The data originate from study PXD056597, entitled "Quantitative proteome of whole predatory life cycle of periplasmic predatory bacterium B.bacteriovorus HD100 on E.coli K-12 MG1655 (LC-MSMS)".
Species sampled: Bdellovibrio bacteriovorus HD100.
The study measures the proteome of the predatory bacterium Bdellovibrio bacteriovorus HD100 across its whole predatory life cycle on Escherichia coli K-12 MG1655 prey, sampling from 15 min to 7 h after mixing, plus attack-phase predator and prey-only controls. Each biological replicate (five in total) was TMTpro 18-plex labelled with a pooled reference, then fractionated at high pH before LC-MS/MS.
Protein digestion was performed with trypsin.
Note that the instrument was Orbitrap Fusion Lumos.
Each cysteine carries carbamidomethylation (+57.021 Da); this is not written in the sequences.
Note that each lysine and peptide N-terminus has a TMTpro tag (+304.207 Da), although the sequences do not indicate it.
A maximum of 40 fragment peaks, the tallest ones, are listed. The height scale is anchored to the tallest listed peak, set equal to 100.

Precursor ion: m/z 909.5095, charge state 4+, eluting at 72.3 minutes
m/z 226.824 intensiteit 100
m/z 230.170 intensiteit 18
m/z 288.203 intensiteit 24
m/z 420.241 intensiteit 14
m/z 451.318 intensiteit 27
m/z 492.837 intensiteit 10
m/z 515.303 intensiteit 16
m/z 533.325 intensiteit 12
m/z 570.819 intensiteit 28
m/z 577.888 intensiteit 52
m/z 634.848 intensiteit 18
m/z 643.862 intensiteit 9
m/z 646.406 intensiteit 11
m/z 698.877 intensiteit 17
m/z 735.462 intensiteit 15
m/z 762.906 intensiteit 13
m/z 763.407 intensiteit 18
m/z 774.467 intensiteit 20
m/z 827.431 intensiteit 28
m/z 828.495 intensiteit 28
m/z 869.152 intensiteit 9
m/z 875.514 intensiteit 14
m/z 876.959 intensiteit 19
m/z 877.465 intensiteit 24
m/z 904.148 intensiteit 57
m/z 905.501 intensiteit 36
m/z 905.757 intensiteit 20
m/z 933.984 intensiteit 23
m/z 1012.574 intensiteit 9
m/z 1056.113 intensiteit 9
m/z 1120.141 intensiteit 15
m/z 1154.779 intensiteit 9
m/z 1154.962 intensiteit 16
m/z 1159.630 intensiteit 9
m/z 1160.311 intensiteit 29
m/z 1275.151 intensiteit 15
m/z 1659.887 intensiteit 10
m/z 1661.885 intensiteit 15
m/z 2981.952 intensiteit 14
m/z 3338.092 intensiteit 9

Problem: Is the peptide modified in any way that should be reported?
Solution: No modification to report.

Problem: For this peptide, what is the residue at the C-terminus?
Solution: K = lysine.

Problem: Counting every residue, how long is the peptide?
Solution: A total of 24 residues.

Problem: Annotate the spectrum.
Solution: 451.318 [y(1)], 492.837 [y(3)(2+)], 1154.779 [y(5)], 577.888 [y(5)(2+)], 735.462 [y(8)(2+)], 828.495 [y(10)(2+)], 1056.113 [y(14)(2+)], 1120.141 [y(15)(2+)], 420.241 [b(1)], 533.325 [b(2)], 646.406 [b(3)], 774.467 [b(4)], 875.514 [b(5)], 1012.574 [b(6)], 570.819 [b(7)(2+)], 634.848 [b(8)(2+)], 698.877 [b(9)(2+)], 762.906 [b(10)(2+)], 827.431 [b(11)(2+)], 876.959 [b(12)(2+)], 933.984 [b(13)(2+)], 763.407 [b(10)(2+)+i], 877.465 [b(12)(2+)+i]

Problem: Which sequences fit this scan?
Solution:
1. DLLQTHQQQQEVNIGESLDGITKK (confidence 0.99)

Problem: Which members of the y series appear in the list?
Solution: y1, y3, y5, y8, y10, y14 and y15.

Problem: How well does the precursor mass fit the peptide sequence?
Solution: -1.6 ppm, based on a calculated m/z of 909.5110.

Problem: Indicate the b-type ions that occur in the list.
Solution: b1, b2, b3, b4, b5, b6, b7, b8, b9, b10, b11, b12 and b13.

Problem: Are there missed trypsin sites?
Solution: Missed sites: 1, after K23.